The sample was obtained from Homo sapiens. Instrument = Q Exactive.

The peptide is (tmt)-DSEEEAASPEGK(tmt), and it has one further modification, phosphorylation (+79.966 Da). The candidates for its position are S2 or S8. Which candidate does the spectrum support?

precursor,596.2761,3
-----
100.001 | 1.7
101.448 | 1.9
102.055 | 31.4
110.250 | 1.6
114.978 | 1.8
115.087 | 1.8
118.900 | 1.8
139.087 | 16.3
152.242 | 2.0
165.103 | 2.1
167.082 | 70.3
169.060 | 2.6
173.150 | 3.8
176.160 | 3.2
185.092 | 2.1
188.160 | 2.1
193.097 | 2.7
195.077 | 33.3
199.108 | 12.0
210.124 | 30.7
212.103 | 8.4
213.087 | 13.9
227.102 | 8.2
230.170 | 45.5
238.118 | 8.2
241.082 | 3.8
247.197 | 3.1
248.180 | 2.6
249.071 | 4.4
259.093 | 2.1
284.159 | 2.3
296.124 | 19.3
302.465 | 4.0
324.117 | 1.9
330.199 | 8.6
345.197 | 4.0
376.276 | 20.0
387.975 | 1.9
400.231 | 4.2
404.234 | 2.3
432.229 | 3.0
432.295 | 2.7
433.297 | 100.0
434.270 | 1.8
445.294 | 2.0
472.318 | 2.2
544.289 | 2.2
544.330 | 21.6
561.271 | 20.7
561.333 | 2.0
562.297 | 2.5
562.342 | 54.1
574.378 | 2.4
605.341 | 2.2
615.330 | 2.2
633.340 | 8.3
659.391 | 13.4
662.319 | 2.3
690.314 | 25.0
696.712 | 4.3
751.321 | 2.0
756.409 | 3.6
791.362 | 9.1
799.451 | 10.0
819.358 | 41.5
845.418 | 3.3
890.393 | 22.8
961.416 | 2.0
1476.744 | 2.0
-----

The fragment evidence, b4 at 690.314, b5 at 819.358 and b6 at 890.393, agrees with S8 but not with S2. With the modification at S8, the peptide reads (tmt)-DSEEEAAS(ph)PEGK(tmt).

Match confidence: 99%
Fragment assignments: 102.055 -> imm. E; 199.108 -> internal PE-CO; 227.102 -> internal PE; 230.170 -> whole tag; 241.082 -> internal EE-H2O; 259.093 -> internal EE; 330.199 -> y4²⁺; 345.197 -> b1; 376.276 -> y1; 400.231 -> y6-H3PO4²⁺; 404.234 -> a2; 432.229 -> b2; 433.297 -> y2; 544.330 -> y3-H2O; 561.271 -> b3; 562.342 -> y3; 659.391 -> y4; 662.319 -> a4; 690.314 -> b4; 791.362 -> a5; 799.451 -> y6-H3PO4; 819.358 -> b5; 890.393 -> b6